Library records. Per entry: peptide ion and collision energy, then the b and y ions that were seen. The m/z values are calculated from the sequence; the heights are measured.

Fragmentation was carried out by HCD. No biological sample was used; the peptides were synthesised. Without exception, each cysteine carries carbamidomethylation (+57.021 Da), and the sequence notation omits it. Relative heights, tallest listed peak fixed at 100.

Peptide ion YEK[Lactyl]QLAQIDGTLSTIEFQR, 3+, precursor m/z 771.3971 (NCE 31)
175.119 31 y1
290.148 2 y4^2+
293.113 9 b2
303.178 8 y2
311.148 2 b4^2+
346.690 5 y5^2+
367.690 6 b5^2+
403.208 16 b6^2+
450.246 22 y3
467.237 9 b7^2+
493.229 26 b3
497.272 1 y8^2+
523.779 3 b8^2+
579.289 36 y4
581.293 14 b9^2+
621.288 20 b4
660.328 3 b11^2+
690.362 3 y12^2+
692.373 34 y5
734.372 25 b5
754.391 14 y13^2+
789.910 1 y14^2+
793.420 37 y6
805.409 30 b6
867.451 2 b15^2+
880.452 100 y7
933.468 17 b7
993.536 26 y8
1010.539 2 y17^2+
1046.552 8 b8
1094.584 3 y9
1151.605 14 y10
1161.579 1 b9
1266.632 19 y11
1379.717 3 y12
1432.732 1 b12
1507.775 1 y13
1519.764 1 b13
1578.812 1 y14

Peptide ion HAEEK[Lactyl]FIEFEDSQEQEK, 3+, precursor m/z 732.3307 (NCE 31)
147.113 41 y1
209.103 27 b2
334.156 63 b5^2+
404.214 24 y3
407.690 6 b6^2+
432.191 8 y7^2+
467.188 11 b4
528.753 4 b8^2+
533.257 17 y4
661.315 22 y5
667.305 77 b5
691.310 23 y11^2+
748.347 37 y6
814.373 100 b6
863.374 87 y7
896.389 1 b14^2+
927.457 45 b7
992.417 30 y8
1056.500 39 b8
1139.485 57 y9
1203.568 11 b9
1268.528 12 y10
1381.612 8 y11
1534.670 2 b12

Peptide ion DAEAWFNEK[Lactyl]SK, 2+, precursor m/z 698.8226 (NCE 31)
147.113 18 y1
187.071 100 b2
234.145 26 y2
316.114 98 b3
387.151 40 b4
434.261 16 y3
505.751 2 y7^2+
541.269 4 y8^2+
563.304 12 y4
573.230 8 b5
582.254 1 b9^2+
677.346 33 y5
824.415 68 y6
1010.494 52 y7
1081.531 38 y8
1163.500 1 b9
1210.574 6 y9
1250.532 1 b10

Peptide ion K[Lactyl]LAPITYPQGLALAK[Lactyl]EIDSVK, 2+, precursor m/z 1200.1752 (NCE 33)
147.113 3 y1
246.181 2 y2
314.207 19 b2
333.213 5 y3
385.245 57 b3
448.240 7 y4
482.297 4 b4
561.324 7 y5
595.381 4 b5
663.377 1 b12^2+
690.367 9 y6
696.429 3 b6
722.406 1 y13^2+
755.437 2 b14^2+
770.933 13 y14^2+
852.464 5 y15^2+
859.492 5 b7
890.483 13 y7
961.520 17 y8
1008.057 5 y18^2+
1043.575 2 y19^2+
1074.604 13 y9
1145.641 16 y10
1258.725 5 y11
1315.747 19 y12
1325.746 1 b12
1443.805 5 y13
1540.858 100 y14
1703.921 15 y15
1804.969 16 y16
1918.053 2 y17

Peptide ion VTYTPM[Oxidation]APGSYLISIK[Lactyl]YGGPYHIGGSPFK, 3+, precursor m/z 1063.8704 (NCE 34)
147.113 39 y1
201.123 55 b2
364.187 15 b3
391.234 21 y3
478.266 12 y4
592.309 41 y6
608.809 11 y12^2+
690.341 15 y13^2+
705.393 37 y7
709.323 11 b6
842.452 18 y8
1102.568 19 y10
1159.589 27 y11
1205.626 22 y22^2+
1216.611 100 y12
1363.188 13 y25^2+
1379.674 77 y13
1579.790 45 y14
1779.906 38 y16

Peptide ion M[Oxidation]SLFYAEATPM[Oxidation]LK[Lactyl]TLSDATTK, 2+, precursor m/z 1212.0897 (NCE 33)
147.113 5 y1
235.075 72 b2
248.160 9 y2
348.159 100 b3
349.208 8 y3
420.245 14 y4
495.227 23 b4
535.272 10 y5
622.304 28 y6
658.291 6 b5
697.366 4 y12^2+
729.328 4 b6
735.388 16 y7
794.375 2 b13^2+
836.436 33 y8
858.370 4 b7
929.407 4 b8
1030.455 3 b9
1036.552 13 y9
1149.636 8 y10
1393.724 38 y12
1494.772 8 y13
1565.809 6 y14
1694.852 5 y15
1765.889 6 y16

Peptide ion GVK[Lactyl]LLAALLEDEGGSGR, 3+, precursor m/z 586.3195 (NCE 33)
157.097 8 b2
175.119 22 y1
232.140 7 y2
319.172 6 y3
357.213 23 b3
363.231 2 b7^2+
376.194 19 y4
433.215 87 y5
470.297 15 b4
562.258 57 y6
583.381 7 b5
654.419 24 b6
677.285 82 y7
725.456 71 b7
806.328 100 y8
838.540 21 b8
919.412 40 y9
1032.496 6 y10
1174.570 3 y12

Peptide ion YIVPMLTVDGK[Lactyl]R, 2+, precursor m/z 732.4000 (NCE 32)
175.119 8 y1
277.155 85 b2
374.203 1 y6^2+
375.235 1 y2
376.223 7 b3
430.745 1 y7^2+
432.257 26 y3
473.276 2 b4
544.792 29 y9^2+
547.283 13 y4
594.326 7 y10^2+
604.316 2 b5
646.352 12 y5
747.400 33 y6
818.448 1 b7
860.484 27 y7
991.524 12 y8
1088.577 100 y9
1089.565 33 b10
1187.645 12 y10

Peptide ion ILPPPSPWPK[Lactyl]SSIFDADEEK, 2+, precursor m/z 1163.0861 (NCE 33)
147.113 91 y1
227.175 65 b2
276.155 57 y2
591.262 75 y5
706.289 36 y6
719.341 44 y12^2+
853.357 49 y7
1001.476 61 y17^2+
1053.474 53 y9
1140.505 49 y10
1359.731 42 b12
1437.674 100 y12
1720.807 35 y14

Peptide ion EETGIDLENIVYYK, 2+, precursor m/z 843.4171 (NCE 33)
147.113 48 y1
259.092 42 b2
310.176 52 y2
417.162 12 b4
473.239 72 y3
530.246 5 b5
572.308 52 y4
685.392 9 y5
799.435 20 y6
928.477 41 y7
1041.562 36 y8
1156.589 100 y9
1213.595 9 b11
1269.672 14 y10
1326.694 25 y11
1427.742 17 y12

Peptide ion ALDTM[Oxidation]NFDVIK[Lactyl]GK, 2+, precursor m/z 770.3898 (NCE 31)
147.113 32 y1
185.128 67 b2
204.134 99 y2
300.155 26 b3
401.203 22 b4
404.250 100 y3
496.774 1 y8^2+
517.334 59 y4
548.238 9 b5
570.292 19 y9^2+
616.403 21 y5
620.816 6 y10^2+
668.826 1 b11^2+
678.329 1 y11^2+
731.430 50 y6
734.871 2 y12^2+
809.350 5 b7
878.498 33 y7
924.377 1 b8
992.541 31 y8
1023.445 5 b9
1136.529 3 b10
1139.577 12 y9
1240.624 6 y10
1355.651 7 y11

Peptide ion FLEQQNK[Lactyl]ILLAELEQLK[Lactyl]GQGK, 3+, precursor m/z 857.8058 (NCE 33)
147.113 8 y1
195.111 1 y4^2+
204.134 45 y2
261.160 14 b2
295.169 1 y5^2+
332.193 10 y3
351.711 1 y6^2+
389.214 100 y4
415.740 1 y7^2+
480.743 47 b7^2+
518.261 6 b4
536.803 1 y9^2+
537.285 24 b8^2+
589.330 60 y5
593.827 25 b9^2+
646.320 8 b5
650.369 11 b10^2+
685.888 7 b11^2+
702.414 34 y6
750.409 2 b12^2+
760.362 10 b6
830.473 26 y7
959.516 50 y8
960.479 48 b7
1072.600 30 y9
1073.563 50 b8
1184.642 7 b19^2+
1186.647 33 b9
1201.642 25 y10
1272.679 28 y11
1299.731 7 b10
1370.768 4 b11
1385.763 11 y12
1498.848 6 y13
1499.810 7 b12
1611.932 1 y14
1612.895 1 b13

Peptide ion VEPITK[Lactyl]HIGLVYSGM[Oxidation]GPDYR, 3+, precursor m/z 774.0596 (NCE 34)
175.119 49 y1
229.118 51 b2
338.182 100 y2
449.690 4 y8^2+
531.221 8 y9^2+
550.262 10 y4
607.283 30 y5
790.880 9 y14^2+
811.340 28 y7
890.938 6 y15^2+
898.372 50 y8
1046.530 13 y18^2+
1061.436 41 y9
1073.530 32 b19^2+
1160.504 14 y10
1160.667 8 b10
1330.610 32 y12
1443.694 12 y13
1580.753 9 y14

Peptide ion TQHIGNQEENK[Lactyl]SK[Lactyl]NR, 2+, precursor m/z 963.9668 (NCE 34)
175.119 6 y1
289.162 5 y2
367.172 80 b3
480.257 13 b4
489.278 5 y3
537.278 3 b5
576.310 13 y4
651.321 3 b6
776.426 8 y5
779.379 4 b7
849.414 29 y13^2+
890.469 12 y6
908.422 3 b8
1019.512 12 y7
1148.554 14 y8
1276.613 12 y9
1390.656 11 y10
1447.677 100 y11
1560.761 30 y12
1697.820 10 y13